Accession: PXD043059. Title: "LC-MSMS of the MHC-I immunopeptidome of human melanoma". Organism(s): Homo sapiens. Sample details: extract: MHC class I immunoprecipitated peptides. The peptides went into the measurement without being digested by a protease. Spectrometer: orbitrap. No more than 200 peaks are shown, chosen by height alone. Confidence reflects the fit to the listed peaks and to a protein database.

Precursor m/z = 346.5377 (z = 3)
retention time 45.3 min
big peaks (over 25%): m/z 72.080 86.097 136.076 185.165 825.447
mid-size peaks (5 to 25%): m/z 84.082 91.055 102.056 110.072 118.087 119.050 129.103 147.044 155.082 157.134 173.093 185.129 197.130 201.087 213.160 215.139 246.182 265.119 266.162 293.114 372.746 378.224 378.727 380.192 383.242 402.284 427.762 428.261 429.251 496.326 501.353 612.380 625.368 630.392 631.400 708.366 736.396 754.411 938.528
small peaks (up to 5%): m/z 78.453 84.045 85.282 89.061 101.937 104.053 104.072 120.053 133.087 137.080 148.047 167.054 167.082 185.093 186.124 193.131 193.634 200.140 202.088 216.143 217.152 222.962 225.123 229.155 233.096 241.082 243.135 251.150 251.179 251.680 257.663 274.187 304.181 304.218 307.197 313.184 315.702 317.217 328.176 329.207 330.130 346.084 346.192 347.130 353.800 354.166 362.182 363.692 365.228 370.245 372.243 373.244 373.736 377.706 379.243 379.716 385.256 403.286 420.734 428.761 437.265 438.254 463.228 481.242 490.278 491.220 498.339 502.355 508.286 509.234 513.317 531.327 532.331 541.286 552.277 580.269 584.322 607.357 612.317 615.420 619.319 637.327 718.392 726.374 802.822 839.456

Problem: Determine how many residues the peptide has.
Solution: Residue count: 9.

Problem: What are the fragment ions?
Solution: 118.087 = y1, 246.182 = y2, 383.242 = y3, 496.326 = y4, 625.368 = y5, 313.184 = y5²⁺, 754.411 = y6, 377.706 = y6²⁺, 825.447 = y7, 938.528 = y8, 213.160 = b2, 229.155 = y2-NH3, 365.228 = y3-H2O, 607.357 = y5-H2O, 304.181 = y5-H2O²⁺, 736.396 = y6-H2O, 185.165 = a2, 157.134 = internal LA-CO, 173.093 = internal AE-CO, 185.129 = internal LA, 201.087 = internal AE, 215.139 = internal EL-CO, 225.123 = internal EL-H2O, 243.135 = internal EL, 251.150 = internal LH, 266.162 = internal HK, 330.130 = internal AEE, 362.182 = internal ELH-H2O, 380.192 = internal ELH, 508.286 = internal ELHK, 509.234 = internal EELH, 72.080 = imm V, 84.045 = imm E-H2O, 84.082 = imm K-NH3, 86.097 = imm L/I, 102.056 = imm E, 110.072 = imm H, 202.088 = internal AE iso1, 216.143 = internal EL-CO iso1

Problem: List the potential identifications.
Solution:
#1 VLAEELHKV 99%

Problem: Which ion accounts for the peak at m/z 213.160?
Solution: The signal at m/z 213.160 is annotated b2: the first 2 residues (VL), charge 1+.

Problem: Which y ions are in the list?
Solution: y1, y2, y3, y4, y5, y6, y7 and y8.

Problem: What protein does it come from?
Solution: Kinectin (KTN1, Q86UP2), residues 600 to 608.

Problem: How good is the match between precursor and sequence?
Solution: The calculated m/z comes out at 346.5378, for an error of -0.4 ppm.